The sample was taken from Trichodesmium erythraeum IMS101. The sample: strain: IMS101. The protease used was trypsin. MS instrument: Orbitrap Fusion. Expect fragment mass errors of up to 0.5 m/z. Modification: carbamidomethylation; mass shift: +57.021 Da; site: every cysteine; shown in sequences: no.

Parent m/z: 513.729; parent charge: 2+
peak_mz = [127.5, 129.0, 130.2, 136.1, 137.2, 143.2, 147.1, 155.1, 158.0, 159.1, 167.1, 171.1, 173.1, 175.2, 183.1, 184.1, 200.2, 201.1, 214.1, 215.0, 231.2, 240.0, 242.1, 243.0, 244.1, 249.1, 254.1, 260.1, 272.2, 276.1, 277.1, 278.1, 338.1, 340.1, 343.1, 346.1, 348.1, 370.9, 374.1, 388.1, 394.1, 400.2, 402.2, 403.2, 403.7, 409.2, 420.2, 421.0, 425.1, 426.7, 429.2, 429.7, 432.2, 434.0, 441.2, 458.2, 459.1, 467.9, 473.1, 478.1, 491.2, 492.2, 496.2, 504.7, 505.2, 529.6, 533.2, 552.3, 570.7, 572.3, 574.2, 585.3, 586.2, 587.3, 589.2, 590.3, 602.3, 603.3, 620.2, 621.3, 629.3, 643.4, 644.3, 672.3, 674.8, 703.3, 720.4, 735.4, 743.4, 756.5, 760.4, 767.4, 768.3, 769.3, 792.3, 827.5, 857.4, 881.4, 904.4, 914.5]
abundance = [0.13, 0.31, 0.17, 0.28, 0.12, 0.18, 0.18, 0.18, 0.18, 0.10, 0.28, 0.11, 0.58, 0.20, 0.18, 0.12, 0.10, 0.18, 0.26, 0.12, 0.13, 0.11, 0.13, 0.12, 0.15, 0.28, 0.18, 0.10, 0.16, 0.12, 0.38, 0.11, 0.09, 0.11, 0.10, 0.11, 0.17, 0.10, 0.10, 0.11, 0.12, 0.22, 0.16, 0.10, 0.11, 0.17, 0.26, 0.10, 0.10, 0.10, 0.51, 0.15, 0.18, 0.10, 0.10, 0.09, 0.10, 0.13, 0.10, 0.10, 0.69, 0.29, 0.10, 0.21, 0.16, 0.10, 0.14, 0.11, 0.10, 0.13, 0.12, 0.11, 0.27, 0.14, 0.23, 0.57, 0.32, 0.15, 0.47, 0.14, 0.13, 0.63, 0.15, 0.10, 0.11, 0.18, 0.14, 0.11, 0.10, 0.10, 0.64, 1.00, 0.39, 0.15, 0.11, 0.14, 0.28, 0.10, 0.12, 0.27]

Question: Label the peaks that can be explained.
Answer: 175.2 -> y1 | 242.1 -> b2-H2O | 260.1 -> b2 | 402.2 -> y3-H2O | 420.2 -> y3 | 491.2 -> y4 | 492.2 -> y4 isotope | 504.7 -> precursor-H2O 2+ | 589.2 -> b5-H2O | 590.3 -> b5-NH3 | 620.2 -> y5 | 621.3 -> y5 isotope | 720.4 -> b6-H2O | 767.4 -> y6 | 768.3 -> y6 isotope

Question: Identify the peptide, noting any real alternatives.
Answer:
- QMFEAMNR	very strong, 99%

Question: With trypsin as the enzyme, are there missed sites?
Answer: It has none.

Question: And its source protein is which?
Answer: Alcohol dehydrogenase, zinc-binding (Tery_0561, Q118R5), residues 285 to 292.